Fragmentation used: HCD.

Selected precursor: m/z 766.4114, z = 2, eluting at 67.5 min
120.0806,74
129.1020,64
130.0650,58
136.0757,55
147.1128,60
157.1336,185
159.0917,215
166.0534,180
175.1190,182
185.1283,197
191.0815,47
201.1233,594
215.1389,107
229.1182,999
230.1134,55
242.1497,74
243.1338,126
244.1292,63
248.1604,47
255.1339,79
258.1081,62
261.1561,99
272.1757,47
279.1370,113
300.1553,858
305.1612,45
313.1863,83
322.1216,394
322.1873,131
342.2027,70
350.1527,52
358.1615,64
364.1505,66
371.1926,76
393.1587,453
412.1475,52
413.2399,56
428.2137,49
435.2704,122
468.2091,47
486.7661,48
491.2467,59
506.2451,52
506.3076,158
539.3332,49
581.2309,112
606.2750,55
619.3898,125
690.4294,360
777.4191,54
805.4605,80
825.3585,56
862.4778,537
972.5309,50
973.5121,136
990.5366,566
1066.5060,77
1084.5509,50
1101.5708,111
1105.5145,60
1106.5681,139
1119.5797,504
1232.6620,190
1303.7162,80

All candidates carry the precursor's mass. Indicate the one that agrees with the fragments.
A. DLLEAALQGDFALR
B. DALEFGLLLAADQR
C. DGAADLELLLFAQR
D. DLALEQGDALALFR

D; DLALEQGDALALFR.

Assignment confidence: near certain
Annotation:
| m/z | ion |
|---|---|
| 120.0806 | imm F |
| 157.1336 | LA-CO internal |
| 175.1190 | y(1) |
| 185.1283 | LA internal |
| 201.1233 | a(2) |
| 215.1389 | LE-CO internal |
| 229.1182 | b(2) |
| 230.1134 | EQ-CO internal |
| 243.1338 | LE internal |
| 258.1081 | EQ internal |
| 300.1553 | b(3) |
| 305.1612 | y(2)-NH3 |
| 322.1873 | y(2) |
| 371.1926 | LEQ internal |
| 413.2399 | b(4) |
| 428.2137 | LEQG internal |
| 435.2704 | y(3) |
| 486.7661 | y(9)-H2O²⁺ |
| 506.3076 | y(4) |
| 619.3898 | y(5) |
| 690.4294 | y(6) |
| 805.4605 | y(7) |
| 825.3585 | b(8)-NH3 |
| 862.4778 | y(8) |
| 972.5309 | y(9)-H2O |
| 973.5121 | y(9)-NH3 |
| 990.5366 | y(9) |
| 1101.5708 | y(10)-H2O |
| 1119.5797 | y(10) |
| 1232.6620 | y(11) |